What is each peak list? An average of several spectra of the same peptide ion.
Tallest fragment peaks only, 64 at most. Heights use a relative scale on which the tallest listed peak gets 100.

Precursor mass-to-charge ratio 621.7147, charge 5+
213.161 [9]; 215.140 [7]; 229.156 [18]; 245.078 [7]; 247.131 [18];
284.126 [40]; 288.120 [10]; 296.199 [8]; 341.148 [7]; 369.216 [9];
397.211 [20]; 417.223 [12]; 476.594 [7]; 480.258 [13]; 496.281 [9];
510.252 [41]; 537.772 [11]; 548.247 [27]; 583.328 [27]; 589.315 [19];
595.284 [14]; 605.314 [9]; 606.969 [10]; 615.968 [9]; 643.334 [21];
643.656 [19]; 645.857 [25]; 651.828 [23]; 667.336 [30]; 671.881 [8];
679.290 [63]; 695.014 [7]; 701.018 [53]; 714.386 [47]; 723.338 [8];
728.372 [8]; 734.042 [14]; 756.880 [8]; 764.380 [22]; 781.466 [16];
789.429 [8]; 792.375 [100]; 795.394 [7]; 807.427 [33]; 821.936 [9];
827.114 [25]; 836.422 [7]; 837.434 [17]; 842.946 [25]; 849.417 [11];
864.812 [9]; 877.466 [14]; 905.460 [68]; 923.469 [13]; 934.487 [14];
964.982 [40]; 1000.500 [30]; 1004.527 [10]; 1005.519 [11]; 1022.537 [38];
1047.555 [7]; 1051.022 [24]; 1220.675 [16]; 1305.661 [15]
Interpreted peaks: y4 (510.252), y7 +LVD (837.434), y8 +P (934.487), y10(2+) +SR (589.315), y11(2+) +I (645.857), y12(2+) +H (714.386), y12(3+) (476.594), y13(2+) +W (807.427), y14(2+) +A (842.946), y15(3+) +E (605.314), y16(2+) +D (964.982), y16(3+) (643.656), y17(2+) +A (1000.500), y17(3+) (667.336), y18(2+) +T (1051.022), y18(3+) (701.018), y19(3+) +V (734.042), b4 (548.247), b5 +M (679.290), b6 +L (792.375), b7 +L (905.460), b8 +V (1004.527), a6 (764.380), a7 (877.466), internal-LV (213.161), internal-DE (245.078), internal-TAD (288.120), b8 iso1 (1005.519)
Candidate: DRFEMLLVTADEAWHISRPLVDFGMR (0.99)
Mods: none
Intensity explained: 61%
From protein: Pyridoxal kinase PdxY (pdxY, P77150)
Residues: 192-217
Organism: Escherichia coli

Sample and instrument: Taxon: Escherichia coli. Peptides were fragmented with HCD.